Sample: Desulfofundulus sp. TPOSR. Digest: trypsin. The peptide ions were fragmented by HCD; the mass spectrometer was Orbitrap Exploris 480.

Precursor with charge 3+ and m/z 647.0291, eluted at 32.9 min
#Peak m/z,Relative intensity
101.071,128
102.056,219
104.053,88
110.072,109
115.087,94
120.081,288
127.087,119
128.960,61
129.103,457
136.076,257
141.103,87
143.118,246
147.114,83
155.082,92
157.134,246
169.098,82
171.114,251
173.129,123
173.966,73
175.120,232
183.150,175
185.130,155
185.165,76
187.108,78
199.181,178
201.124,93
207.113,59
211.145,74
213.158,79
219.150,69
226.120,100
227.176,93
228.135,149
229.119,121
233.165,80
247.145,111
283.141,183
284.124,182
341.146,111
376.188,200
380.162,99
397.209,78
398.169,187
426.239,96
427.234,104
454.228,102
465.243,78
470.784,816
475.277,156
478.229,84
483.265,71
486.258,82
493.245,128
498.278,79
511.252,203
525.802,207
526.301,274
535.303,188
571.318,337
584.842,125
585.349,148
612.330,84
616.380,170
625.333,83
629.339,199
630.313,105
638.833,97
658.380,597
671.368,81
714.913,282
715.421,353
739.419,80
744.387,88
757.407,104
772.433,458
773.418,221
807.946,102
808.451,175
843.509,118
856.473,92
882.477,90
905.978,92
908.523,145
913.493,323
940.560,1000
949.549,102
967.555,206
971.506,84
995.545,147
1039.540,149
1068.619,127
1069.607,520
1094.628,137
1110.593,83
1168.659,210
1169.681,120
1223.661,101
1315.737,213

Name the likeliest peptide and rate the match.
- IGGPADIFVEPAGVKELAR, probability 99%

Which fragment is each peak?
{"y1": 175.12, "y5": 616.38, "y8": 843.51, "y9": 940.56, "y9 2+": 470.78, "y10": 1069.61, "y10 2+": 535.30, "y11": 1168.66, "y11 2+": 584.84, "y12": 1315.74, "y12 2+": 658.38, "y13 2+": 714.91, "y14 2+": 772.43, "y15 2+": 807.95, "y16 2+": 856.47, "y16 3+": 571.32, "y18 2+": 913.49, "b2": 171.11, "b3": 228.14, "b6": 511.25, "y10-H2O 2+": 526.30, "b6-H2O": 493.25, "a2": 143.12, "int(GP-CO)": 127.09, "int(PA-CO)": 141.10, "int(GP)": 155.08, "int(LA-CO)": 157.13, "int(PA)": 169.10, "int(LA)": 185.13, "int(DI-CO)": 201.12, "int(FV-CO)": 219.15, "int(GPA)": 226.12, "int(DI)": 229.12, "int(FV)": 247.15, "int(GGPA)": 283.14, "int(PAD)": 284.12, "int(GPAD)": 341.15, "int(DIF)": 376.19, "int(PADI)": 397.21, "immonium E": 102.06, "immonium F": 120.08, "y11 2+ isotope": 585.35, "y15 2+ isotope": 808.45}